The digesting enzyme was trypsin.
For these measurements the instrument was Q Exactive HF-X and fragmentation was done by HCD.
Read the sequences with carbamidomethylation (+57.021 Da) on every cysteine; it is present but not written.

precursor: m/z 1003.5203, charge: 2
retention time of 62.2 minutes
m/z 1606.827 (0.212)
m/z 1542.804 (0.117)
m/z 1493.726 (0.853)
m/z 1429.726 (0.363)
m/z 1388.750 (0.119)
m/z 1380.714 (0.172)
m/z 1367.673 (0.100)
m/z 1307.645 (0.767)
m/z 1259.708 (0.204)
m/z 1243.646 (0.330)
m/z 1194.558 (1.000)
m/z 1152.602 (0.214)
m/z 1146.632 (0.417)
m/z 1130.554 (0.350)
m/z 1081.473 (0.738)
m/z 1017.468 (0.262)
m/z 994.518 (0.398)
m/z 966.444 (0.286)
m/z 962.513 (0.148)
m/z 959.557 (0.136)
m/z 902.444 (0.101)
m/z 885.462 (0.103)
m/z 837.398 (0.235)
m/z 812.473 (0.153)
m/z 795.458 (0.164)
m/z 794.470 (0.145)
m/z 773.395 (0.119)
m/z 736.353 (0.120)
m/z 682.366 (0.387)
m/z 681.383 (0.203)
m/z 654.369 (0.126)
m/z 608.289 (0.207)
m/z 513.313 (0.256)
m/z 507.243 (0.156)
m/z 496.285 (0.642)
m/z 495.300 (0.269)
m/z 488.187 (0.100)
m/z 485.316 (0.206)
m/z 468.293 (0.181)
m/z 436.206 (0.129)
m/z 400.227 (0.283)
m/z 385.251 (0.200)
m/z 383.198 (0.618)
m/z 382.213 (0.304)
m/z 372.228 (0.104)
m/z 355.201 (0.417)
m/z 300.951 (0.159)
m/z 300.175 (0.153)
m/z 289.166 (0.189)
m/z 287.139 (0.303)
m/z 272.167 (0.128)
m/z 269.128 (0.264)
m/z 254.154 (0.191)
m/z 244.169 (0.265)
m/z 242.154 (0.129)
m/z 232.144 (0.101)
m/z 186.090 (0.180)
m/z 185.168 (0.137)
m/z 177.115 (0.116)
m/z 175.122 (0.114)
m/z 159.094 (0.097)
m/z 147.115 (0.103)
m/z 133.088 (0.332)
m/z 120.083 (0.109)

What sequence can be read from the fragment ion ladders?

The precursor m/z of 1003.5203 at charge 2+ translates to a neutral mass of 2005.026 Da.

y series from the C-terminal end, starting value H2O + H+ (19.018):
y1 175.122: +156.104 = R
y2 232.144: +57.022 = G
y3 289.166: +57.022 = G
y4 436.206: +147.040 = M(+15.99)
y5 507.243: +71.037 = A
y6 608.289: +101.046 = T
y7 736.353: +128.064 = Q
y8 837.398: +101.045 = T
y9 966.444: +129.046 = E
y10 1081.473: +115.029 = D
y11 1194.558: +113.085 = L/I
y12 1307.645: +113.087 = L/I
y13 1493.726: +186.081 = W
y14 1606.827: +113.101 = L/I
Intact peptide (MH+) less the final y ion: 399.21 = an unread stretch

b ions, from the N-terminus, starting at a proton (1.007):
b2 186.090: +185.083 = possibly A + N, or G + Q (order not shown)
b3 287.139: +101.049 = T
b4 400.227: +113.088 = L/I
b5 513.313: +113.086 = L/I
b7 812.473: +299.160 = possibly L/I + W (order not shown)

Sequence with mass gaps: <185.083>TLLWLLDETQTAM(ox)GGR. I and L are not distinguished.

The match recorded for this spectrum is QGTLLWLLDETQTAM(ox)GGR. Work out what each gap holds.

185.083 Da is QG, whose residues add up to 185.080.
Total: 2004.994 Da calculated, 2005.026 Da from the precursor.

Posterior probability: 99%
Annotated peaks: [(159.09, "imm(W)"), (175.12, "y1"), (186.09, "b2"), (232.14, "y2"), (254.15, "int GTL-H2O"), (269.13, "b3-H2O"), (272.17, "int GTL"), (287.14, "b3"), (289.17, "y3"), (300.18, "int LW"), (372.23, "a4"), (382.21, "b4-H2O"), (383.20, "b4-NH3"), (385.25, "int GTLL"), (400.23, "b4"), (436.21, "y4"), (485.32, "a5"), (495.30, "b5-H2O"), (496.29, "b5-NH3"), (507.24, "y5"), (513.31, "b5"), (608.29, "y6"), (681.38, "b6-H2O"), (682.37, "b6-NH3"), (736.35, "y7"), (773.40, "y8-CH4SO"), (794.47, "b7-H2O"), (795.46, "b7-NH3"), (812.47, "b7"), (837.40, "y8"), (902.44, "y9-CH4SO"), (966.44, "y9"), (994.52, "parent-H2O^2+"), (1017.47, "y10-CH4SO"), (1081.47, "y10"), (1130.55, "y11-CH4SO"), (1152.60, "b10-NH3"), (1194.56, "y11"), (1243.65, "y12-CH4SO"), (1307.65, "y12"), (1429.73, "y13-CH4SO"), (1493.73, "y13"), (1542.80, "y14-CH4SO"), (1606.83, "y14")]